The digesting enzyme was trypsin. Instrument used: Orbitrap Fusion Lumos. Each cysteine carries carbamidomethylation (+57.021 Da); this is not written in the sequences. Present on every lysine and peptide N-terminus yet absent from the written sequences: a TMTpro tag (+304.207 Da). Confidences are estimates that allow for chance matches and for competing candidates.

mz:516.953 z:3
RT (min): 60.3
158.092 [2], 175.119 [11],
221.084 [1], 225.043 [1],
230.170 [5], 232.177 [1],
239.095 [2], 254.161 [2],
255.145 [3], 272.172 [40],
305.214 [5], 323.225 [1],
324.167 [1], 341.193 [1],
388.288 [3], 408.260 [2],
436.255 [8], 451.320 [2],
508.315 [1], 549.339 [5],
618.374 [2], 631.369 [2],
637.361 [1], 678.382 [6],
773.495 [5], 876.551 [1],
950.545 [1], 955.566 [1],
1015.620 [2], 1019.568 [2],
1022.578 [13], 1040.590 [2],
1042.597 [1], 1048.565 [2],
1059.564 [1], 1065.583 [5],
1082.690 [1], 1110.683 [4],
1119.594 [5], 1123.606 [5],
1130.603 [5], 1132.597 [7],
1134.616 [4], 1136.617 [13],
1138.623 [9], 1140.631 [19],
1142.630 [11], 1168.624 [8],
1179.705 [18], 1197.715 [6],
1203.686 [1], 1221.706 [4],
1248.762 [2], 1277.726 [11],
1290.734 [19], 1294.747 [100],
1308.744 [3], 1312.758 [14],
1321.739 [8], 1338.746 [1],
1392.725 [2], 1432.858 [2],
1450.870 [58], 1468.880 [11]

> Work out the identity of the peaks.
158.092: y1-NH3
175.119: y1
254.161: y2-H2O
255.145: y2-NH3
272.172: y2
305.214: intact tag
341.193: y3-H3PO4
408.260: a1
436.255: b1
508.315: y6-H3PO4++
549.339: b2
678.382: b3
773.495: y4-H3PO4
1015.620: y6-H3PO4
1082.690: a4
1110.683: b4
1179.705: b5-H3PO4

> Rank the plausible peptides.
MLEKS[Phospho]PR, high, 99%

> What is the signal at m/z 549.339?
Identity of m/z 549.339: b2 - the first 2 residues (ML), charge 1+.

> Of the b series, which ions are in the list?
b1, b2, b3 and b4.